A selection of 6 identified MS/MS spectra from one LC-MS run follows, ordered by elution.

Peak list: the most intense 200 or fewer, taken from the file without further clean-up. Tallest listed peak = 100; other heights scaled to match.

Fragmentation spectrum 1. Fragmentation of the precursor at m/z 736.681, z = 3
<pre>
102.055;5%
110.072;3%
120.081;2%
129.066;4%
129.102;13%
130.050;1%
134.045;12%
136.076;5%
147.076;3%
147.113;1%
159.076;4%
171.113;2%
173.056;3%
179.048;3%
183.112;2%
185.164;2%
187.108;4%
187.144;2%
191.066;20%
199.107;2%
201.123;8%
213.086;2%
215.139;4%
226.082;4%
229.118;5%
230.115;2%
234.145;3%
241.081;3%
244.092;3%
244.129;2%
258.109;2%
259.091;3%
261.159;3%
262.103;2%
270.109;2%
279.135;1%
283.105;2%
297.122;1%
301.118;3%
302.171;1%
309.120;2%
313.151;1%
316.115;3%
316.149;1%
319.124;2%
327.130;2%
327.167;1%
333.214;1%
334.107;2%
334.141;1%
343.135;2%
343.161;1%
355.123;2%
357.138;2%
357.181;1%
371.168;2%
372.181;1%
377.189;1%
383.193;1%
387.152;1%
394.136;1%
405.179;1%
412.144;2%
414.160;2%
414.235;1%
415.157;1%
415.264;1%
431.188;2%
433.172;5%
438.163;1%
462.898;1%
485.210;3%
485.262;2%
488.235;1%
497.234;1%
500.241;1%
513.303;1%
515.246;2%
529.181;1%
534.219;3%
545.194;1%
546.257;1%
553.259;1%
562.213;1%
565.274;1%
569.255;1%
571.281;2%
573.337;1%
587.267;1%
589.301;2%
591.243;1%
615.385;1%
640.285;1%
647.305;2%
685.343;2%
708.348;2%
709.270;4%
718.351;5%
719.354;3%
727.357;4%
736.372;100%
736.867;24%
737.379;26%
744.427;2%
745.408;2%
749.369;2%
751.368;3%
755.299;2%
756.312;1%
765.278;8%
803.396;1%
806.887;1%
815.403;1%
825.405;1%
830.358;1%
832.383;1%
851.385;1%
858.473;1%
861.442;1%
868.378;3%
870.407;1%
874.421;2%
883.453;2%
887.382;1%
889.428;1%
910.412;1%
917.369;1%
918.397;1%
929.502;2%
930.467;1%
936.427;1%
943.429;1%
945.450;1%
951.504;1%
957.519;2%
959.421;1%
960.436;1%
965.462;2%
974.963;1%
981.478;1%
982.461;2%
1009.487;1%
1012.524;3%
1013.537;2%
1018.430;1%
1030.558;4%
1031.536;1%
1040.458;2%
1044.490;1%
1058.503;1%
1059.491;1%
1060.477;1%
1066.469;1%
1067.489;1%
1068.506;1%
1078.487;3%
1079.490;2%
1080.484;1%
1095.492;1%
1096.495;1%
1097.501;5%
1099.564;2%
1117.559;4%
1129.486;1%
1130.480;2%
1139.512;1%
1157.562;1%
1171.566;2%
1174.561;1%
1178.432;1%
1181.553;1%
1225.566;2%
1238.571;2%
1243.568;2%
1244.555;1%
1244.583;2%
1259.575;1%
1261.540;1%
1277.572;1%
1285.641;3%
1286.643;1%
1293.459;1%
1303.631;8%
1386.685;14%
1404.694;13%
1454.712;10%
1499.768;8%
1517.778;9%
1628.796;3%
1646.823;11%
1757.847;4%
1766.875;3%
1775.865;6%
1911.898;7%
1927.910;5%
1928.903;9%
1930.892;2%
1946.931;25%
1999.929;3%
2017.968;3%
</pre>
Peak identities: {"102.055": "immonium E", "129.066": "internal GA", "134.045": "y1", "159.076": "internal AS", "173.056": "y2-H2O", "183.112": "b2-NH3", "187.144": "internal TL-CO", "191.066": "y2", "201.123": "internal TV", "215.139": "internal TL", "229.118": "internal VE", "241.081": "internal EE-H2O", "244.092": "y3-H2O", "259.091": "internal EE", "262.103": "y3", "301.118": "y4-H2O", "319.124": "y4", "343.161": "internal VEN", "415.157": "y5-H2O", "415.264": "b4", "433.172": "y5", "562.213": "y6", "615.385": "b6", "744.427": "b7", "815.403": "b16-NH3 2+", "858.473": "b8", "929.502": "b9", "945.450": "b18 2+", "965.462": "b19-NH3 2+", "1009.487": "b20 2+", "1030.558": "b10", "1099.564": "b11-H2O", "1285.641": "b13-H2O", "1286.643": "b13-H2O isotope", "1386.685": "b14-H2O", "1404.694": "b14", "1499.768": "b15-H2O", "1517.778": "b15", "1646.823": "b16", "1757.847": "b17-H2O", "1775.865": "b17", "1928.903": "b19-H2O", "1946.931": "b19", "2017.968": "b20"}
Leading candidate: KASKTVENATSGETLEENGAGD
Estimated confidence: firm
PTMs: none
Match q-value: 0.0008
Organism: Mus musculus
Neutral mass: 2207.021 Da

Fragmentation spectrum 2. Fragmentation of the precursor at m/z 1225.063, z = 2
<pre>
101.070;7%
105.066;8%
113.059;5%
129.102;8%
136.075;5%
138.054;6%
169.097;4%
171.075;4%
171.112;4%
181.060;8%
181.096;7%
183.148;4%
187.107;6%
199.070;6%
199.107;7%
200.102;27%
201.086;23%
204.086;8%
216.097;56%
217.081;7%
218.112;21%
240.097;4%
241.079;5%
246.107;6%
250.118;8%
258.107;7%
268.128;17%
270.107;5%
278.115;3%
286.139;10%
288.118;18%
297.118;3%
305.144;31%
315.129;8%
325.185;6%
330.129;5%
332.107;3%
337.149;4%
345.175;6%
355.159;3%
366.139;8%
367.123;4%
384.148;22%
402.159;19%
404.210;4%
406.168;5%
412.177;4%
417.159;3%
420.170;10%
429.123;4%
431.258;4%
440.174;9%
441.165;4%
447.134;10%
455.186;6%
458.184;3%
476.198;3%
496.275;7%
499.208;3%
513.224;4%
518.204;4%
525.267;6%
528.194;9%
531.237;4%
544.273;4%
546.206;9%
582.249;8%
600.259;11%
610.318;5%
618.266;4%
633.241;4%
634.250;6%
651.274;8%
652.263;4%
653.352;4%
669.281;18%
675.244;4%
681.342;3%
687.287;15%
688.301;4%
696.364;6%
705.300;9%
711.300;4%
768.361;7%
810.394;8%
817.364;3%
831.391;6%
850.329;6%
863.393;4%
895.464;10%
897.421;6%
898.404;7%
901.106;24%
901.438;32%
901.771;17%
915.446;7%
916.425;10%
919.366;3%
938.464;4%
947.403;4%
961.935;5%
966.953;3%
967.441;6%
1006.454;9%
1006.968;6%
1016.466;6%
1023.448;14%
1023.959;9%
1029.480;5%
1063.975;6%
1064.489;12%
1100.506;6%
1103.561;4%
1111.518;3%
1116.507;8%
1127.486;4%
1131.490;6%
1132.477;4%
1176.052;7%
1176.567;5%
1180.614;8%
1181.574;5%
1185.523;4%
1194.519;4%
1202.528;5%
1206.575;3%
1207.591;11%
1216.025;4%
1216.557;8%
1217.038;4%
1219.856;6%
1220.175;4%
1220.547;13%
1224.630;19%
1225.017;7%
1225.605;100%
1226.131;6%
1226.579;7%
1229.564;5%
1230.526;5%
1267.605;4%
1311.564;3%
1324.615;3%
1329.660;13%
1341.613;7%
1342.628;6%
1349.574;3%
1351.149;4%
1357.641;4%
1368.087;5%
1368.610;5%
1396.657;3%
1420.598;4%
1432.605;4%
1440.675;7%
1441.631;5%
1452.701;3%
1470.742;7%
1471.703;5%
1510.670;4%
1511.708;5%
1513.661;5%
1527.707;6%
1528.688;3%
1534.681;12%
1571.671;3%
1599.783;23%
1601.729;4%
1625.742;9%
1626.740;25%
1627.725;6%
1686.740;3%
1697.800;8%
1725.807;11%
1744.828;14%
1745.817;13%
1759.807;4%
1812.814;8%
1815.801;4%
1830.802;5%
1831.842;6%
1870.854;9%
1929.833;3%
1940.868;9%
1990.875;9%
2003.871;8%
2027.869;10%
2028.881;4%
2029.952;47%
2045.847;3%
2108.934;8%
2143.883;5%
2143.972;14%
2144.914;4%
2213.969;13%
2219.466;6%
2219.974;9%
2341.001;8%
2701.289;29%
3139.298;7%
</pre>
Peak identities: {"101.070": "immonium Q", "200.102": "y2-H2O", "201.086": "y2-NH3", "218.112": "y2", "246.107": "internal STG", "258.107": "b3-H2O", "268.128": "internal SPT-H2O", "286.139": "internal SPT", "288.118": "y3-NH3", "305.144": "y3", "315.129": "b4-H2O", "325.185": "internal PIN", "330.129": "internal DDV", "332.107": "internal SED", "402.159": "b5-H2O", "404.210": "y4", "417.159": "internal DDVS", "420.170": "b5", "447.134": "internal SEDD", "496.275": "internal PTSPI", "499.208": "b6-H2O", "525.267": "internal PINAE", "600.259": "b7-H2O", "610.318": "internal PTSPIN", "618.266": "b7", "687.287": "b8-H2O", "705.300": "b8", "850.329": "y8", "897.421": "b10-H2O", "915.446": "b10", "916.425": "y17 2+", "966.953": "y18 2+", "1006.454": "y19-H2O 2+", "1023.448": "b20 2+", "1029.480": "b11", "1063.975": "b21-H2O 2+", "1064.489": "b21-NH3 2+", "1100.506": "b12", "1116.507": "b22 2+", "1202.528": "y11-H2O", "1216.557": "parent-NH3 2+", "1220.547": "y11", "1229.564": "b13", "1329.660": "a14", "1349.574": "y12", "1357.641": "b14", "1452.701": "b15-H2O", "1470.742": "b15", "1534.681": "y14", "1599.783": "b16", "1744.828": "y16", "1745.817": "y16 isotope", "1831.842": "y17", "2027.869": "b20-H2O", "2028.881": "b20-H2O isotope", "2029.952": "y19", "2213.969": "b22-H2O"}
Leading candidate: SSTGSPTSPINAEKLESEDDVSQA
Estimated confidence: good
PTMs: none
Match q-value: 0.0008
Neutral mass: 2448.111 Da

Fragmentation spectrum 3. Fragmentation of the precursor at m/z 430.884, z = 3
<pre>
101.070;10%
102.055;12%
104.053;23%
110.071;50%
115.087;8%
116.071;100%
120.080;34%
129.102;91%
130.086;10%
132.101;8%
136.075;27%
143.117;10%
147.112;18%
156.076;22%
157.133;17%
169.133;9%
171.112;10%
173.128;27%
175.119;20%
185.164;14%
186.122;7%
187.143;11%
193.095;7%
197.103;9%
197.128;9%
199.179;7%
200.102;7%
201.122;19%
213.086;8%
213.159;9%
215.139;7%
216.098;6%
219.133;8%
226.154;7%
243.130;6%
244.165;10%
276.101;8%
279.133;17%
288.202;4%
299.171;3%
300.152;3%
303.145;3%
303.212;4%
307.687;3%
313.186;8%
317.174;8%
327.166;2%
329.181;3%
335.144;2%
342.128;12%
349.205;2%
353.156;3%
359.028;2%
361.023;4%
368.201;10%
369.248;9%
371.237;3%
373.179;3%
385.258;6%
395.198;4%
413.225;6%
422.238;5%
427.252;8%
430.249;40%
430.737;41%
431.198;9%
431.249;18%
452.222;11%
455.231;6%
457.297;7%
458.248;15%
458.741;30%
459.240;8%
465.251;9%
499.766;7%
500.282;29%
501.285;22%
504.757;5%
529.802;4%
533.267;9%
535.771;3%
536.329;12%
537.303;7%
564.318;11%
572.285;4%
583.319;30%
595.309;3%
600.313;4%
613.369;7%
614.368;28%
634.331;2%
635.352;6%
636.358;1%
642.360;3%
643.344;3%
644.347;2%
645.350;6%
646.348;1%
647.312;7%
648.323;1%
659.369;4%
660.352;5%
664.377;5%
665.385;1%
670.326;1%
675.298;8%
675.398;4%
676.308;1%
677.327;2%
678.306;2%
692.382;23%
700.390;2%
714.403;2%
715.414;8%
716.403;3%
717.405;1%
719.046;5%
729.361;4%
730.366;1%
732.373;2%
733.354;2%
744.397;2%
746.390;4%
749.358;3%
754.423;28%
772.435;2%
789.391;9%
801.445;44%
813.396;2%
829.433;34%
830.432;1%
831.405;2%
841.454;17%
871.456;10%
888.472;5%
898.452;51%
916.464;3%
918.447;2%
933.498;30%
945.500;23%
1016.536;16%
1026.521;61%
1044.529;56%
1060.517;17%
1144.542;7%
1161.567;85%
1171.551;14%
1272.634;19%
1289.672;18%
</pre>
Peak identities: {"101.070": "immonium Q", "104.053": "immonium M", "110.071": "immonium H", "116.071": "y1", "197.103": "b2-NH3", "335.144": "internal HSQ-H2O", "353.156": "internal HSQ", "368.201": "b4", "422.238": "internal PGPVA", "458.741": "b10 2+", "459.240": "b10 2+ isotope", "465.251": "b5", "536.329": "a6", "564.318": "b6", "635.352": "b7", "636.358": "b7 isotope", "692.382": "b8", "801.445": "a9", "829.433": "b9", "830.432": "b9 isotope", "888.472": "a10", "898.452": "b10-H2O", "916.464": "b10", "1016.536": "a11", "1026.521": "b11-H2O", "1044.529": "b11"}
Leading candidate: GRPGPVAGHSQMP
Estimated confidence: firm
PTMs: none
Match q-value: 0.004
Organism: Mus musculus
Neutral mass: 1289.630 Da

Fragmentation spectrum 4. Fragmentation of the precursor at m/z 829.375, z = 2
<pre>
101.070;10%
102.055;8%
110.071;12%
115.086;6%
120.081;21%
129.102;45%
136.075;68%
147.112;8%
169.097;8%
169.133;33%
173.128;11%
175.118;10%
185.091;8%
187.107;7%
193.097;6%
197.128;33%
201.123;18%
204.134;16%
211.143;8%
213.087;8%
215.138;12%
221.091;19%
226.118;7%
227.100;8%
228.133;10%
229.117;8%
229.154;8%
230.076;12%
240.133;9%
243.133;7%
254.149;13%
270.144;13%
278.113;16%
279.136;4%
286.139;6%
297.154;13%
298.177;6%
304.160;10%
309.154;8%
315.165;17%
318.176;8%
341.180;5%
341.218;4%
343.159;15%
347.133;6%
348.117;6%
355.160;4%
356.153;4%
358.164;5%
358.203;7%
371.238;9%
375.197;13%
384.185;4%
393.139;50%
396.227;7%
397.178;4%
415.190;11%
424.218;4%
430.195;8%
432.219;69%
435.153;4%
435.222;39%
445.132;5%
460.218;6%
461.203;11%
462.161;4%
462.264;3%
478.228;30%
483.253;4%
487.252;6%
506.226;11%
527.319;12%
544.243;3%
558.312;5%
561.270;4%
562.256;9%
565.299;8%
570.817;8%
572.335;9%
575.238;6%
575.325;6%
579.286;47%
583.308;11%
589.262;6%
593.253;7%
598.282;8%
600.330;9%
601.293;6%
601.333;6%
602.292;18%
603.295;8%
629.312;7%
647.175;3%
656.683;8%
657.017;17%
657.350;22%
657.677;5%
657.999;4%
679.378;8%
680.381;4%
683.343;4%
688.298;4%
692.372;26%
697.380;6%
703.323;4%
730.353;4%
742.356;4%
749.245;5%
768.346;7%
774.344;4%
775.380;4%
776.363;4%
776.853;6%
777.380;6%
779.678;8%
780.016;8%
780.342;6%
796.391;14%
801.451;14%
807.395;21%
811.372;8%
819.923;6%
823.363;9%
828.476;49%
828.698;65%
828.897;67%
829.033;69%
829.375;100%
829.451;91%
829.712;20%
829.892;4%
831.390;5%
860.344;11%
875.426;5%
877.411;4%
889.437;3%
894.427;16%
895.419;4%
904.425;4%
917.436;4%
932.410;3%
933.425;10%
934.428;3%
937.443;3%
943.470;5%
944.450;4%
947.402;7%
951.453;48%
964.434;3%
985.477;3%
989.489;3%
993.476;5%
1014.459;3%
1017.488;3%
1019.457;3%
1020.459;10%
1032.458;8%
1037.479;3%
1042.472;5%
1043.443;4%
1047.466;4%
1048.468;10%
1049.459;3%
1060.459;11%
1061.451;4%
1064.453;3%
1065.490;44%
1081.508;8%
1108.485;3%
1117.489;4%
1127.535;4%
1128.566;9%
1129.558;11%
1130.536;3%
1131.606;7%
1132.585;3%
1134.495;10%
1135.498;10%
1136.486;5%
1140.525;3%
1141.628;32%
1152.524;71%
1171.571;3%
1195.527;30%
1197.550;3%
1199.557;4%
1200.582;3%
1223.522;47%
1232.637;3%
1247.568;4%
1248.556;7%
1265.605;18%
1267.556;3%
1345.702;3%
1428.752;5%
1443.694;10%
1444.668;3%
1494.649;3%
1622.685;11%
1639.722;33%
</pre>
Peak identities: {"120.081": "immonium F", "129.102": "y1-H2O", "136.075": "immonium Y", "147.112": "y1", "173.128": "internal LS-CO", "187.107": "y2-NH3", "193.097": "a2", "201.123": "internal LS", "204.134": "y2", "221.091": "b2", "229.117": "internal DL", "230.076": "internal GGD", "278.113": "b3", "286.139": "internal GDL", "297.154": "internal LSN-H2O", "315.165": "internal LSN", "318.176": "y3", "343.159": "internal GGDL", "375.197": "y4", "393.139": "b4", "415.190": "y5-NH3", "430.195": "internal DLSN", "432.219": "y5", "478.228": "a5", "506.226": "b5", "562.256": "y6-NH3", "575.238": "b6-H2O", "579.286": "y6", "593.253": "b6", "692.372": "y7", "807.395": "y8", "829.375": "parent 2+", "894.427": "y9", "951.453": "y10", "1048.468": "y11-NH3", "1065.490": "y11", "1152.524": "y12", "1265.605": "y13"}
Leading candidate: YGGDLSNGSDLFGGNGK
Estimated confidence: firm
PTMs: none
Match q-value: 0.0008
Organism: Mus musculus
Neutral mass: 1656.735 Da

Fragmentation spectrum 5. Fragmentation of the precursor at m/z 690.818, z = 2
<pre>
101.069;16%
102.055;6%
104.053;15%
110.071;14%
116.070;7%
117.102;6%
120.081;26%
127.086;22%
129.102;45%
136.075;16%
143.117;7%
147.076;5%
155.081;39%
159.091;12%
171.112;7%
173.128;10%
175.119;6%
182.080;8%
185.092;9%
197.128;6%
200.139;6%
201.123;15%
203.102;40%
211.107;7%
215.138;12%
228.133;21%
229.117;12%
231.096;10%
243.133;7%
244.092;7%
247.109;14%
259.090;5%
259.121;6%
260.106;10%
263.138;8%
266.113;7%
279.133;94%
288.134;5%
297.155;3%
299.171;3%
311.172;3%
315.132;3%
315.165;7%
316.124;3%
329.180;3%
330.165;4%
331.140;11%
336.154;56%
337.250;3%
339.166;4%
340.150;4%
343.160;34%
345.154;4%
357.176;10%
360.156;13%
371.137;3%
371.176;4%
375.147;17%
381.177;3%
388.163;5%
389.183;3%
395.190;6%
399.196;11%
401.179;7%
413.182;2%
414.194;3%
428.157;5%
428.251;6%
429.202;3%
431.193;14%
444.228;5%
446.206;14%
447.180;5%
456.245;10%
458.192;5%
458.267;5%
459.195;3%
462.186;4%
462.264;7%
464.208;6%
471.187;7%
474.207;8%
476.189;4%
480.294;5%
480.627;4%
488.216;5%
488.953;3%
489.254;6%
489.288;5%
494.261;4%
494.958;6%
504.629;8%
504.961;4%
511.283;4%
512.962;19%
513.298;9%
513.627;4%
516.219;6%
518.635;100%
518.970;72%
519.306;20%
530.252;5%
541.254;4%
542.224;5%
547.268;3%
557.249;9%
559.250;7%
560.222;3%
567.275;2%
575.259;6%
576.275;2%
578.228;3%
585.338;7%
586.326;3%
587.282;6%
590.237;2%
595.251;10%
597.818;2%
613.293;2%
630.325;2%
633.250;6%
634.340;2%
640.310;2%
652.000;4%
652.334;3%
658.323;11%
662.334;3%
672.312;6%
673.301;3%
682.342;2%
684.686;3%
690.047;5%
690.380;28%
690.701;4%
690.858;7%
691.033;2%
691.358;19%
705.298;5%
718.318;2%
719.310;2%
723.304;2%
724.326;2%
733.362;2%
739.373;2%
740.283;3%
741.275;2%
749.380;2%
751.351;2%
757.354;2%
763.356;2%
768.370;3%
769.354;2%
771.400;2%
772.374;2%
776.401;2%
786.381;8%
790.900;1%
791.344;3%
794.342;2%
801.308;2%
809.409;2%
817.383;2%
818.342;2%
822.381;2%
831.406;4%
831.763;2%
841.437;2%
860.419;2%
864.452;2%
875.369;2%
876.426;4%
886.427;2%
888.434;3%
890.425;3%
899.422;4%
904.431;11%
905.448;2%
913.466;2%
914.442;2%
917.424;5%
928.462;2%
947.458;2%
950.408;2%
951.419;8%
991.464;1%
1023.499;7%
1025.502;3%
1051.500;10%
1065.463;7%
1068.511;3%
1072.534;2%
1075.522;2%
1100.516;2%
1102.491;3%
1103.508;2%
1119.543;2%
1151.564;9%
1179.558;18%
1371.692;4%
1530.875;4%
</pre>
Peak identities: {"104.053": "immonium M", "136.075": "immonium Y", "182.080": "y1", "200.139": "a2", "211.107": "b2-NH3", "228.133": "b2", "279.133": "y2", "315.165": "a3", "331.140": "internal MAQ", "336.154": "y3", "343.160": "b3", "357.176": "internal QDL", "360.156": "internal DLM", "388.163": "internal QMQ", "428.251": "a4", "431.193": "internal DLMA", "444.228": "internal LMAQ", "447.180": "y4-NH3", "456.245": "b4", "462.186": "internal MAQM", "464.208": "y4", "488.216": "internal QDLM", "578.228": "y5-NH3", "587.282": "b5", "595.251": "y5", "630.325": "a6", "640.310": "b6-H2O", "658.323": "b6", "723.304": "y6", "768.370": "b7-H2O", "769.354": "b7-NH3", "786.381": "b7", "794.342": "y7", "899.422": "b8-H2O", "917.424": "b8", "1102.491": "b10"}
Leading candidate: VQDLMAQMQGPY
Estimated confidence: firm
PTMs: none
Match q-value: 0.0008
Organism: Mus musculus
Neutral mass: 1379.621 Da

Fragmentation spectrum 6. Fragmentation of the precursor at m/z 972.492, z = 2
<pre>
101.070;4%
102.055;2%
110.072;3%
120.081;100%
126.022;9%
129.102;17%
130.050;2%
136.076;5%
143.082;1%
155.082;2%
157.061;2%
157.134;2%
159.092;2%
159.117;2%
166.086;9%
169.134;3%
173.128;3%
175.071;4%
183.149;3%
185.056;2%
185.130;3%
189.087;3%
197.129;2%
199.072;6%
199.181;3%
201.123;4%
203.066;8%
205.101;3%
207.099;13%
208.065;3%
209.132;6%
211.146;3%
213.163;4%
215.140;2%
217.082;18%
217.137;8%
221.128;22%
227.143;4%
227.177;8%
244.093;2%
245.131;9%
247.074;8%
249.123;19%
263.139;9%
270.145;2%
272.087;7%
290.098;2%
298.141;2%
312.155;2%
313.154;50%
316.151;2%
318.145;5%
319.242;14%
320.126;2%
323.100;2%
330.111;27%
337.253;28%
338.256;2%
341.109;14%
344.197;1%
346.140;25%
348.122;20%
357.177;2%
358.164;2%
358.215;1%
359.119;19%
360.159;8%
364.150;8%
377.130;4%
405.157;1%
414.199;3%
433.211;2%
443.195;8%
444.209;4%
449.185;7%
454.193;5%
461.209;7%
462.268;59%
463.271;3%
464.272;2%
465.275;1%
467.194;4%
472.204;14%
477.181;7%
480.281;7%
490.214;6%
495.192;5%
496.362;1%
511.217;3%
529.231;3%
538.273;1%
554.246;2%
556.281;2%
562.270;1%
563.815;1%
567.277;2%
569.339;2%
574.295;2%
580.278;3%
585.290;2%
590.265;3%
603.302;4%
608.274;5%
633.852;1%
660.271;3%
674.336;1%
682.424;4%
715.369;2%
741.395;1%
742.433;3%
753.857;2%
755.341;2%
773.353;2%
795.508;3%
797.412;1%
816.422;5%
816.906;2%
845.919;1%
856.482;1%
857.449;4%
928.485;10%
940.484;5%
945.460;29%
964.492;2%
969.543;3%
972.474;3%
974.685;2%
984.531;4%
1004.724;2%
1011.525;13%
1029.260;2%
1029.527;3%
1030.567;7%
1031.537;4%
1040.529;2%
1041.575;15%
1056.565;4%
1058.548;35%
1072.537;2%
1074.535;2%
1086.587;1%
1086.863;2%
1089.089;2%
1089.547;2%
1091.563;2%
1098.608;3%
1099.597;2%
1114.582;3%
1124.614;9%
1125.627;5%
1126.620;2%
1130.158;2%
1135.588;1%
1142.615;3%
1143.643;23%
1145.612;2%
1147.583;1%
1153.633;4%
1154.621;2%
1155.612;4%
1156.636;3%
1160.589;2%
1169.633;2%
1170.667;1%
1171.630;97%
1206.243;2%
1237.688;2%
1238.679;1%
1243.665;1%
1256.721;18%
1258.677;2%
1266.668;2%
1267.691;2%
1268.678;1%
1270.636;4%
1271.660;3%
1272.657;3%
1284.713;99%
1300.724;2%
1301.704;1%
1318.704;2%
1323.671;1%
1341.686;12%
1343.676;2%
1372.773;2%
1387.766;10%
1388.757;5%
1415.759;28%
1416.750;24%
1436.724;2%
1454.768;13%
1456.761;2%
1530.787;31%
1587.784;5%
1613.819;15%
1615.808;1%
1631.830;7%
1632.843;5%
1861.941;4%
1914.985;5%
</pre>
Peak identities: {"120.081": "immonium F", "157.134": "internal LA-CO", "166.086": "y1", "173.128": "internal SI-CO", "175.071": "a2", "185.056": "b2-H2O", "185.130": "internal LA", "189.087": "internal DT-CO", "199.072": "internal DT-H2O", "199.181": "internal IL-CO", "201.123": "internal SI", "203.066": "b2", "217.082": "internal DT", "217.137": "internal LM-CO", "221.128": "internal TF-CO", "227.177": "internal IL", "245.131": "internal LM", "247.074": "internal MD", "249.123": "internal TF", "272.087": "b3-H2O", "290.098": "b3", "313.154": "y2", "330.111": "internal MDT-H2O", "346.140": "internal DTF-H2O", "348.122": "internal MDT", "358.215": "internal LLM", "359.119": "b4-H2O", "360.159": "internal LMD", "364.150": "internal DTF", "377.130": "b4", "414.199": "y3", "461.209": "internal LMDT", "472.204": "b5-H2O", "490.214": "b5", "495.192": "internal MDTF", "496.362": "internal RILL", "511.217": "y4-H2O", "529.231": "y4", "585.290": "b6-H2O", "603.302": "b6", "633.852": "b12-H2O 2+", "660.271": "y5", "674.336": "b7", "755.341": "y6-H2O", "773.353": "y6", "816.422": "b15 2+", "945.460": "b9", "1040.529": "b10-H2O", "1058.548": "b10", "1143.643": "a11", "1153.633": "b11-H2O", "1155.612": "y9", "1171.630": "b11", "1256.721": "a12", "1267.691": "b12-NH3", "1270.636": "y10", "1284.713": "b12", "1323.671": "y11-H2O", "1341.686": "y11", "1387.766": "a13", "1415.759": "b13", "1454.768": "y12", "1530.787": "b14", "1613.819": "b15-H2O", "1631.830": "b15", "1632.843": "b15 isotope"}
Leading candidate: DSSSILADRILLMDTFF
Estimated confidence: firm
PTMs: none
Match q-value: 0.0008
Neutral mass: 1942.969 Da

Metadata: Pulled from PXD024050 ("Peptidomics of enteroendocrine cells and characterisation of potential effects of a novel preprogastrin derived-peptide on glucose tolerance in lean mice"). The sample was prepared from Mus musculus. There was no protease digestion in this experiment. Which instrument? Q Exactive.